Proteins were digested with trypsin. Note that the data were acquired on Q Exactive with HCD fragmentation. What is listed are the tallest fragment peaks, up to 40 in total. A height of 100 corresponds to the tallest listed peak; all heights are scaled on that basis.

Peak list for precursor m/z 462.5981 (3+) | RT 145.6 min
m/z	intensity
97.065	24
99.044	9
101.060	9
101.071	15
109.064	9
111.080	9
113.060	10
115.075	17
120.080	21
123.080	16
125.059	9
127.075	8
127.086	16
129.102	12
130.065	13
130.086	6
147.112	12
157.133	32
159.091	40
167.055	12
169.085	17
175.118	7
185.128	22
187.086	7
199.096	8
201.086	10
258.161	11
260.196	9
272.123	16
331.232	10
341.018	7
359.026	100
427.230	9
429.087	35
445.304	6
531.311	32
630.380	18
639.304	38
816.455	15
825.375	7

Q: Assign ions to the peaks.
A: immonium W 159.091 | y5 531.311 | a2 157.133 | b2 185.128 | y6 630.380 | int. AEA 272.123 | y7 816.455 | immonium Q 101.071 | y1-H2O 129.102 | y1 147.112 | y3 331.232 | y2 260.196 | y1-NH3 130.086

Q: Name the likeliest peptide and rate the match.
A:
#1 ALVSAQWVAEALK 0.99